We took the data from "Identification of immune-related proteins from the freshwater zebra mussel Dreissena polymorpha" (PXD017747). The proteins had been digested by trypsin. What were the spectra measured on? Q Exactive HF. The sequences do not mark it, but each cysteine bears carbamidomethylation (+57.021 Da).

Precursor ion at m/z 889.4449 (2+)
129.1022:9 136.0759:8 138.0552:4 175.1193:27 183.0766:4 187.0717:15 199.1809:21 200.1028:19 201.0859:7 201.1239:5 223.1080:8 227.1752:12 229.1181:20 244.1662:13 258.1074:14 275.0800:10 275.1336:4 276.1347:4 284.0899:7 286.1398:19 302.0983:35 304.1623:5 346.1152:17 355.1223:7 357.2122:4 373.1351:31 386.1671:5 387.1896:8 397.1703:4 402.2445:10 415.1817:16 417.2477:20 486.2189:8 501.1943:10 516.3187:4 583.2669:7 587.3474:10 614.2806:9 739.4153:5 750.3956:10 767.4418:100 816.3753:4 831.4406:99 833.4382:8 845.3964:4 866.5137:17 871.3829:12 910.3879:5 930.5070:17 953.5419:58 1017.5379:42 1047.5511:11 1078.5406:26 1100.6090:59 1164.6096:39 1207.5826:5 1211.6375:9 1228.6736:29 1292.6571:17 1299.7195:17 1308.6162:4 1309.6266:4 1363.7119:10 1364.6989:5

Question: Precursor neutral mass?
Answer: 1776.875 Da [(m/z − 1.00728) × 2].

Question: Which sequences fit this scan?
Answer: IDGEAQFSVPM[Oxidation]AVIER, probability 99%

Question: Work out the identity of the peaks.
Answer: y(1) +R at 175.1193, y(2) +E at 304.1623, y(3) +I at 417.2477, y(4) +V at 516.3187, y(5) +A at 587.3474, y(7) +PM[Oxidation] at 831.4406, y(8) +V at 930.5070, y(9) +S at 1017.5379, y(10) +F at 1164.6096, y(11) +Q at 1292.6571, y(12) +A at 1363.7119, b(2) +ID at 229.1181, b(3) +G at 286.1398, b(4) +E at 415.1817, b(5) +A at 486.2189, b(6) +Q at 614.2806, y(7)-CH4SO at 767.4418, y(8)-CH4SO at 866.5137, y(9)-CH4SO at 953.5419, y(10)-CH4SO at 1100.6090, y(11)-CH4SO at 1228.6736, b(4)-H2O at 397.1703, a(2) at 201.1239, a(4) at 387.1896, int GEA at 258.1074, int DGE-H2O at 284.0899, int DGE at 302.0983, int DGEA at 373.1351, int GEAQ at 386.1671